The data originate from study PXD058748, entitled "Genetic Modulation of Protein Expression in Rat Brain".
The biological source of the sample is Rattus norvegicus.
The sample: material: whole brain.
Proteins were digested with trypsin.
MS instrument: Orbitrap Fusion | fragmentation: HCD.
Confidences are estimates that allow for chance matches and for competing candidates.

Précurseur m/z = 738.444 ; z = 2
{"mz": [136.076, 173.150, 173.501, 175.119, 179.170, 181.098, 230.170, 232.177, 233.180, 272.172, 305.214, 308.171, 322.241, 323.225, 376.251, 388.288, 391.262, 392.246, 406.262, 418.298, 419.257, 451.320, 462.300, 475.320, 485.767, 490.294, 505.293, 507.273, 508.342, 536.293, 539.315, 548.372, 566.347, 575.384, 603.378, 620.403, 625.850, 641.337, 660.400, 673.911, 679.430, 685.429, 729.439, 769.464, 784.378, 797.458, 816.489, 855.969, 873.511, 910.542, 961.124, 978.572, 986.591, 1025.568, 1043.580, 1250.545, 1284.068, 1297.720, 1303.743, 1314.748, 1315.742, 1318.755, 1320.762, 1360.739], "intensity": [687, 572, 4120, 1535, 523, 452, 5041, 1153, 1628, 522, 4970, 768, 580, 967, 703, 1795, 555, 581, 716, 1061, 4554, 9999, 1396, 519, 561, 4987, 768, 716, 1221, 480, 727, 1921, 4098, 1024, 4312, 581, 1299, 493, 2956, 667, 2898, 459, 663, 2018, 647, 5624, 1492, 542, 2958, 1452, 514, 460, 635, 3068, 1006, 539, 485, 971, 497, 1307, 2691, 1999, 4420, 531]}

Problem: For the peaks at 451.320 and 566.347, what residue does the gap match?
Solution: It works out to 115.027, which fits aspartate (D) (residue mass 115.027).

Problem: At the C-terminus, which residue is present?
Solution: K, lysine.

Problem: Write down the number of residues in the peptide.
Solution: 8 residues.

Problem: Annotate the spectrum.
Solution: 451.320 -> y1 +K[TMTpro]; 566.347 -> y2 +D; 679.430 -> y3 +I; 816.489 -> y4 +H; 873.511 -> y5 +G; 986.591 -> y6 +L; 419.257 -> b1 +[TMTpro]-N; 490.294 -> b2 +A; 603.378 -> b3 +L; 660.400 -> b4 +G; 797.458 -> b5 +H; 910.542 -> b6 +I; 1025.568 -> b7 +D; 391.262 -> a1; 462.300 -> a2; 575.384 -> a3; 769.464 -> a5; 729.439 -> p-H2O++; 308.171 -> internal LGH; 305.214 -> intact tag

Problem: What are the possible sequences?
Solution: {"[TMTpro]-NALGHIDK[TMTpro]": "99%"}

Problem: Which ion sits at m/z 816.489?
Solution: The signal at m/z 816.489 corresponds to y4, namely the last 4 residues (HIDK), charge 1+.

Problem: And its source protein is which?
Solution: Centrosomal protein 170 (Cep170, A0A0G2K315), residues 822 to 829; it is shared, with other genes numbering 1.

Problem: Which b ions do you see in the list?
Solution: b1, b2, b3, b4, b5, b6 and b7.